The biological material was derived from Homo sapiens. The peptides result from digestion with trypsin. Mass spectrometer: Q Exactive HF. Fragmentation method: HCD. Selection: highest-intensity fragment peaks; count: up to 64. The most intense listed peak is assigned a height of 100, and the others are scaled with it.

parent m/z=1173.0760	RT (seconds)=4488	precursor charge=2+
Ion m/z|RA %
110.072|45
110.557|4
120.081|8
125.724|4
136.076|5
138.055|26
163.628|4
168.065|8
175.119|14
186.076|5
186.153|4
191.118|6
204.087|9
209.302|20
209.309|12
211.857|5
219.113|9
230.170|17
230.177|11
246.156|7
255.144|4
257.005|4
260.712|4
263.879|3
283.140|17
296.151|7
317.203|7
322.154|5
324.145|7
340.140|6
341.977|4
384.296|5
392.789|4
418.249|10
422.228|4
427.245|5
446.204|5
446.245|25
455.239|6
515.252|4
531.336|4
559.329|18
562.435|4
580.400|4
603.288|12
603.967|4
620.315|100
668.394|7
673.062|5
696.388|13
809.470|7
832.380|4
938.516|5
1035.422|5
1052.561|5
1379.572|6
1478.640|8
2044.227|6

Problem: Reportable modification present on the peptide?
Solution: Modified: yes (a TMT 6/10/11-plex tag on the N-terminus).

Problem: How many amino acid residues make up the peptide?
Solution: The peptide has 18 residues.

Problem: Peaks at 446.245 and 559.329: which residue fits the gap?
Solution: Here the gap is 113.084, a match for leucine or isoleucine (L/I) with its residue mass of 113.084.

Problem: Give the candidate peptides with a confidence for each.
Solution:
1. [TMT6plex]-SELHIENLNMEADPGQYR - confident, 99%

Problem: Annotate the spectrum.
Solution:
- 175.12: y1
- 620.32: y5
- 317.20: b1
- 446.25: b2
- 559.33: b3
- 696.39: b4
- 809.47: b5
- 938.52: b6
- 1052.56: b7
- 603.29: y5-NH3
- 418.25: a2
- 531.34: a3
- 668.39: a4
- 283.14: int PGQ
- 446.20: int PGQY
- 110.07: immonium H
- 136.08: immonium Y
- 230.17: intact tag

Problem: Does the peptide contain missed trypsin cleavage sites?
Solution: Missed cleavages: none.

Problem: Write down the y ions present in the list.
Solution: y1 and y5.